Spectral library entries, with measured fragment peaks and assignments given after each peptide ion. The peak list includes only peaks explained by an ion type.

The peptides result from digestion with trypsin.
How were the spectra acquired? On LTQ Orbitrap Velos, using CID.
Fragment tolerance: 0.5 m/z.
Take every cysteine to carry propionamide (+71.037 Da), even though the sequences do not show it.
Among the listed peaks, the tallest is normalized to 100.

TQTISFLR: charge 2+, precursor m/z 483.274
230.11 : 13% <b2>;
331.17 : 3% <b3>;
426.28 : 4% <b4-H2O>;
435.35 : 3% <y3>;
474.40 : 100% <precursor-H2O++>;
522.34 : 11% <y4>;
523.41 : 1% <y4 isotope>;
635.43 : 10% <y5>;
636.42 : 2% <y5 isotope>;
718.58 : 3% <y6-H2O>;
736.49 : 46% <y6>;
737.47 : 9% <y6 isotope>
Certainty: confident, 99%

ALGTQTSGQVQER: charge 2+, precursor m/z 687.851
304.11 : 9% <y2>;
343.11 : 16% <b4>;
432.19 : 37% <y3>;
433.18 : 8% <y3 isotope>;
531.32 : 25% <y4>;
554.29 : 9% <b6-H2O>;
567.41 : 13% <y10++>;
572.26 : 7% <b6>;
587.01 : 39% <y11-H2O++>;
595.96 : 25% <y11++>;
641.33 : 10% <b7-H2O or y5-H2O>;
652.63 : 9% <y12++>;
659.34 : 13% <y5 or b7>;
678.99 : 100% <precursor-H2O++>;
716.42 : 36% <y6>;
717.43 : 13% <y6 isotope>;
803.49 : 46% <y7>;
804.41 : 13% <y7 isotope>;
844.43 : 9% <b9>;
904.46 : 54% <y8>;
905.48 : 20% <y8 isotope>;
925.50 : 8% <b10-H2O>;
943.52 : 8% <b10>;
1032.62 : 25% <y9>;
1033.64 : 9% <y9 isotope>;
1071.63 : 8% <b11>
Certainty: confident, 99%

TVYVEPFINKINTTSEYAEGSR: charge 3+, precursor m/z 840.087
519.29 : 5% <y5>;
592.30 : 10% <b5>;
682.27 : 8% <y6>;
773.65 : 24% <y20+++>;
785.35 : 5% <y14++>;
898.52 : 8% <y8>;
964.23 : 100% <y17++>;
999.48 : 7% <y9>;
1019.78 : 9% <y18-H2O++>;
1028.69 : 35% <y18++>;
1078.32 : 29% <y19++>;
1150.82 : 9% <y20-H2O++>;
1159.86 : 82% <y20++>;
1214.57 : 5% <y11>
Certainty: confident, 99%